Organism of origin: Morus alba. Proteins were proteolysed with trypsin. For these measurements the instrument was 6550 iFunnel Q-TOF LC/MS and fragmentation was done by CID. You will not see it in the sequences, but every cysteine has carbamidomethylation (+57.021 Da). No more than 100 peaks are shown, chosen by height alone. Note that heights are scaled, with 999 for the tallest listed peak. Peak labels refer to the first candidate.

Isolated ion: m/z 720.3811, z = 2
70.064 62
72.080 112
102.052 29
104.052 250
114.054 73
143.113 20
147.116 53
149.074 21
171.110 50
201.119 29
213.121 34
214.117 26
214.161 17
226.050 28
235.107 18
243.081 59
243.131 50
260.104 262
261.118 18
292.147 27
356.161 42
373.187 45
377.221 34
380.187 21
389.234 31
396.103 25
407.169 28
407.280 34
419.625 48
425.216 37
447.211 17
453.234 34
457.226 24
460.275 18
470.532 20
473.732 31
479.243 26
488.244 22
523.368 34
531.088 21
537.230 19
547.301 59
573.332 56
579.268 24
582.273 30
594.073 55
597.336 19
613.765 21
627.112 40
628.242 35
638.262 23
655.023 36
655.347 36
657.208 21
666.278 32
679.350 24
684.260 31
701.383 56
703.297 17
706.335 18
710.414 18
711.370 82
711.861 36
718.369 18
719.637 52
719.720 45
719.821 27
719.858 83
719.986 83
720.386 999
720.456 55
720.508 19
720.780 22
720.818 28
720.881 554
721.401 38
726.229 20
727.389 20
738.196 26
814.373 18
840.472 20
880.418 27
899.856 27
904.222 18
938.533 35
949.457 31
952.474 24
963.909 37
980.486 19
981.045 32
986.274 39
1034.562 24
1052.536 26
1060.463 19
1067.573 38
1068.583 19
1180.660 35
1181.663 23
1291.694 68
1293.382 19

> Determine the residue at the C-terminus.
Lysine [K].

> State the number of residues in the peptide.
12 residues in total.

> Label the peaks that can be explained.
y3 +LEK (389.234), y4 +A (460.275), y5 +H (597.336), y6 +L (710.414), y8 +VE (938.533), y9 +E (1067.573), y10 +L (1180.660), b2 +MQ (260.104), b3 +L (373.187), b8 (980.486), y11-NH3 (1291.694), b2-NH3 (243.081), b3-NH3 (356.161), prec-H2O++ (711.370), prec-NH3++ (711.861), immonium V (72.080), immonium M (104.052), y9 isotope (1068.583), y10 isotope (1181.663)

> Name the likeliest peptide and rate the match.
* MQLEVELHALEK, very strong, 99%

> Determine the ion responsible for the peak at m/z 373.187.
The peak at m/z 373.187 is assigned to b3, which represents the first 3 residues (MQL), charge 1+.

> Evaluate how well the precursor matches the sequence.
Using the theoretical m/z of 720.3818, one obtains an error of -0.9 ppm.